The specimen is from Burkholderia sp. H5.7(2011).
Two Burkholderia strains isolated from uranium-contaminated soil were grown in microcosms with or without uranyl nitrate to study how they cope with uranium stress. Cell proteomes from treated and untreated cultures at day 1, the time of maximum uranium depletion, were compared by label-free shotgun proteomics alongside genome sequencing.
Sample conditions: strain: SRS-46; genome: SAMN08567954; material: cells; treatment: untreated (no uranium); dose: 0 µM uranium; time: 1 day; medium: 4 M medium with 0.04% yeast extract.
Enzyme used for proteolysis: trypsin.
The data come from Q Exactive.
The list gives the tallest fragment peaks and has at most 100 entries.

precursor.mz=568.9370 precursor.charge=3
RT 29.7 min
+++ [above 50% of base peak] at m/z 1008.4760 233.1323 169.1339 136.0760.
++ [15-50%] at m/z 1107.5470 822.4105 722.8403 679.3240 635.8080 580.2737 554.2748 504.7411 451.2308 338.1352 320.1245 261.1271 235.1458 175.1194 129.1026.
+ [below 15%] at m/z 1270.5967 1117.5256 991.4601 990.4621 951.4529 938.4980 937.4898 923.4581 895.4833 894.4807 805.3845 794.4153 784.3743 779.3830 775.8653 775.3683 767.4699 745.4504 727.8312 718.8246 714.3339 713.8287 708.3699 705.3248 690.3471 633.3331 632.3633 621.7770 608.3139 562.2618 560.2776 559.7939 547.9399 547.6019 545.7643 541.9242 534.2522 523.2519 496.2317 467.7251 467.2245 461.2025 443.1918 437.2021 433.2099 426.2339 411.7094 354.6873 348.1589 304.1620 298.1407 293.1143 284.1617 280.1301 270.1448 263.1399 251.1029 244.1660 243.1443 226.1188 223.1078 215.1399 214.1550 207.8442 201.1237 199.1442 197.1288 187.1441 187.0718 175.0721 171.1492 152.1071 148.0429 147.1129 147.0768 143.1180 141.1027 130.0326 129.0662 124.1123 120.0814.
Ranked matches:
- M(ox)ISSYVGENKEFER | 99%
Explained intensity: 71%
Cleavages seen: 13 of 13
Residues the ladder does not order: none
Assignments: y1 +R (175.1194), y2 +E (304.1620), y3 +F (451.2308), y3 2+ (226.1188), y4 +E (580.2737), y5 +K (708.3699), y5 2+ (354.6873), y6 +N (822.4105), y6 2+ (411.7094), y7 +E (951.4529), y8 +G (1008.4760), y8 2+ (504.7411), y9 +V (1107.5470), y9 2+ (554.2748), y10 +Y (1270.5967), y10 2+ (635.8080), y11 2+ +S (679.3240), y12 2+ +S (722.8403), y13 2+ +I (779.3830), b2 +M(ox)I (261.1271), b3 +S (348.1589), y4-H2O (562.2618), y6-NH3 (805.3845), y7-H2O 2+ (467.2245), y8-H2O (990.4621), y8-NH3 2+ (496.2317), y9-NH3 2+ (545.7643), y12-H2O 2+ (713.8287), b2-CH4SO (197.1288), b3-CH4SO (284.1617), b7-CH4SO (690.3471), a2 (233.1323), precursor-CH4SO 3+ (547.6019), internal-SS-CO (147.0768), internal-SS (175.0721), internal-GE (187.0718), internal-IS (201.1237), internal-SY-CO (223.1078), internal-YV-CO (235.1458), internal-NK (243.1443), internal-SY (251.1029), internal-YV (263.1399), internal-SSY-H2O (320.1245), internal-SSY (338.1352), internal-SSYV (437.2021), imm. F (120.0814), imm. Y (136.0760), y7-H2O 2+ 13C (467.7251), precursor-CH4SO 3+ 13C (547.9399), y12-H2O 2+ 13C (714.3339)